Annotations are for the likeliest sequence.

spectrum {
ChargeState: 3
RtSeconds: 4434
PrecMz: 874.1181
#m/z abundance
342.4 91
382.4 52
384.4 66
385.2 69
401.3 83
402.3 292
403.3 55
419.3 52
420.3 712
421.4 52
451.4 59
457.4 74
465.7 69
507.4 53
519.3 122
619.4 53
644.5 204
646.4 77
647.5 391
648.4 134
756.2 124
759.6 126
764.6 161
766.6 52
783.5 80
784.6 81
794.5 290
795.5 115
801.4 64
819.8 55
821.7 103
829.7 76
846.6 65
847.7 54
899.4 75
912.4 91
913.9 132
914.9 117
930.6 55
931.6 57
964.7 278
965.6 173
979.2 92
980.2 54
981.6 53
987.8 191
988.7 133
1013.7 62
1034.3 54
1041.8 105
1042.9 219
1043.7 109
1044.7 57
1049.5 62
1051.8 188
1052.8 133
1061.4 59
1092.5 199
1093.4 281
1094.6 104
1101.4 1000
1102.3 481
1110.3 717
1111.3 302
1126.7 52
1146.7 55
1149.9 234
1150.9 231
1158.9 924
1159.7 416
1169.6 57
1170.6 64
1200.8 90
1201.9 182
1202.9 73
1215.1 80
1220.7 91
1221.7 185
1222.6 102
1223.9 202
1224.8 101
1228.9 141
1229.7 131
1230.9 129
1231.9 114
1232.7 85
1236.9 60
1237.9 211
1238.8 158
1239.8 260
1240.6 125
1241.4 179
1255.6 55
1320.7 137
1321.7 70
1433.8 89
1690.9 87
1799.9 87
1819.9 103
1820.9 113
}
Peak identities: 402.3 = y3 +ARR, 801.4 = y6 +HFD, 401.3 = y6++, 930.6 = y7 +E, 465.7 = y7++, 764.6 = y12++, 987.8 = y16++, 1051.8 = y17++ +Q, 1101.4 = y18++ +V, 420.3 = b1 +[iTRAQ8plex]-D, 519.3 = b2 +V, 647.5 = b3 +Q, 794.5 = b4 +F, 964.7 = b6 +AV, 1221.7 = b8 +EQ, 1320.7 = b9 +V, 1433.8 = b10 +L, 1690.9 = b12 +QE, 1819.9 = b13 +E, 979.2 = b14++ +H, 1110.3 = b16++ +FD, 1223.9 = b18++ +AR, 384.4 = y3-H2O, 385.2 = y3-NH3, 646.4 = y5-H2O, 783.5 = y6-H2O, 784.6 = y6-NH3, 912.4 = y7-H2O, 1169.6 = y9-H2O, 1170.6 = y9-NH3, 619.4 = a3, 403.3 = y3 isotope, 421.4 = b1 isotope, 648.4 = b3 isotope, 795.5 = b4 isotope, 965.6 = b6 isotope, 1222.6 = b8 isotope, 1321.7 = b9 isotope, 1820.9 = b13 isotope
Proposed sequence: [iTRAQ8plex]-DVQFAVEQVLQEEHFDARR
Confidence in the match: secure, 99%
Modifications: an iTRAQ 8-plex tag on the N-terminus
Elemental formula: C108[13C]7H178N33[15N]O36
Calculated monoisotopic mass: 2619.3348 Da
Precursor mass error: -0.9 ppm
Matched intensity: 45%
Cleavages seen: 14 of 18
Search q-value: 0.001
Measured neutral mass: 2619.332 Da
Order not shown by the fragments: A5-V6, Q11-E12, F15-D16, A17-R18

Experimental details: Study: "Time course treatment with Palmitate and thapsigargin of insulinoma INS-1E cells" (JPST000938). The sample derives from Rattus rattus. Experimental condition: material: INS-1E insulinoma cells; strain: INS-1E. Enzymatic digestion was performed using trypsin. Peptides were fragmented with CID and the spectra were recorded on LTQ Orbitrap Velos. Fragments were measured at unit resolution, so match them within 0.5 m/z.